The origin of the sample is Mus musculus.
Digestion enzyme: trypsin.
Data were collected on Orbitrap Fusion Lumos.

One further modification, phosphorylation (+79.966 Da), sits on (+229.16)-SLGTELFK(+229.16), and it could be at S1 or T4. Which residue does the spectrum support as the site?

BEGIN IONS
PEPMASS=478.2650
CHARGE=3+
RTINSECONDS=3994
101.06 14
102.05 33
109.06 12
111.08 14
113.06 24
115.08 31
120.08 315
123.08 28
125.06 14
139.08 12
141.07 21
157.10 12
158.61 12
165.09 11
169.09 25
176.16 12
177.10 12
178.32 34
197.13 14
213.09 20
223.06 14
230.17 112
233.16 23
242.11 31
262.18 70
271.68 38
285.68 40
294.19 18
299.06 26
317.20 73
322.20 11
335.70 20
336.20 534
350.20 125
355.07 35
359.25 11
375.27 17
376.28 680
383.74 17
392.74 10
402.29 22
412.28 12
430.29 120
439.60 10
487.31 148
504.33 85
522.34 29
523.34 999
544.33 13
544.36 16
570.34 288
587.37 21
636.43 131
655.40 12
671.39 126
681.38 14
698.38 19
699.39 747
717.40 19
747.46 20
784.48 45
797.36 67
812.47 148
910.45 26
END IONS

Putting the modification on T4 matches b1 at 317.20, b2 at 430.29 and b3 at 487.31; putting it on S1 does not. The modification is located at T4, i.e. (+229.16)-SLGT(+79.97)ELFK(+229.16).

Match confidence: secure, 99%
Peak annotations:
- imm E, 102.05
- imm F, 120.08
- intact tag, 230.17
- y2²⁺, 262.18
- b1, 317.20
- y1-NH3, 359.25
- y1, 376.28
- a2, 402.29
- b2-H2O, 412.28
- b2, 430.29
- b3, 487.31
- y2, 523.34
- b4-H3PO4, 570.34
- y3, 636.43
- b5-H3PO4, 699.39
- y4-H2O, 747.46
- b5, 797.36
- b6-H3PO4, 812.47
- b6, 910.45